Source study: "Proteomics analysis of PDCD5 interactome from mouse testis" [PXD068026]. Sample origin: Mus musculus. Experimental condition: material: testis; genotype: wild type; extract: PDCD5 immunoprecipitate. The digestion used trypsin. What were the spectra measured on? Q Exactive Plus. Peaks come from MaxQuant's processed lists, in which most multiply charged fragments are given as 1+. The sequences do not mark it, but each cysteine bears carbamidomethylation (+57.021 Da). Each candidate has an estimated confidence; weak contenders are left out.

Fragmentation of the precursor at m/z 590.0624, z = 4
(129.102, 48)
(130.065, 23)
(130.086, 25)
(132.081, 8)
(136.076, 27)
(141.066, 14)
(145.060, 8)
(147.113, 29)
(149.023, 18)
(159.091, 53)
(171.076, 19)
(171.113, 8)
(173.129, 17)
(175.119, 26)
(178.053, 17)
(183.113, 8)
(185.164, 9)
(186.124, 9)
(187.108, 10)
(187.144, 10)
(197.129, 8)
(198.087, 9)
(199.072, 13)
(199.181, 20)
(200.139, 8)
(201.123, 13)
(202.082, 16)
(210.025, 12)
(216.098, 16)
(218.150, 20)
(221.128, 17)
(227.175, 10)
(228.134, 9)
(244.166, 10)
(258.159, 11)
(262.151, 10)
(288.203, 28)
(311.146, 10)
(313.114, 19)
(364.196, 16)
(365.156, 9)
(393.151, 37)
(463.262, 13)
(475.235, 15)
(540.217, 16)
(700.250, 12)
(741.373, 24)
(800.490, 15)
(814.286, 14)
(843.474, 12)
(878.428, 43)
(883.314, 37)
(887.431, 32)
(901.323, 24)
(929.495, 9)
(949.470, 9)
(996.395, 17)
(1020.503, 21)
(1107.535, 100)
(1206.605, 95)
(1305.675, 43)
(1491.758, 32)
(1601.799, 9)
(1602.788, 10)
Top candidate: [+26.0157]-DGNVLLHEM[+15.9949]QIQHPTASLIAK
Confidence in the match: doubtful
Other candidates: [+26.0157]-DGNVLLHEM[+15.9949]QIQHPTASIIAK, doubtful
I/L variants: identical fragment masses.
Peak labels for the leading candidate:
m/z 129.102: y1-H2O
m/z 130.086: y1-NH3
m/z 147.113: y1
m/z 171.076: a2
m/z 199.072: b2
m/z 200.139: y2-H2O
m/z 201.123: y2-NH3
m/z 218.150: y2
m/z 313.114: b3
m/z 800.490: y8
m/z 878.428: b15^2
m/z 887.431: b8-NH3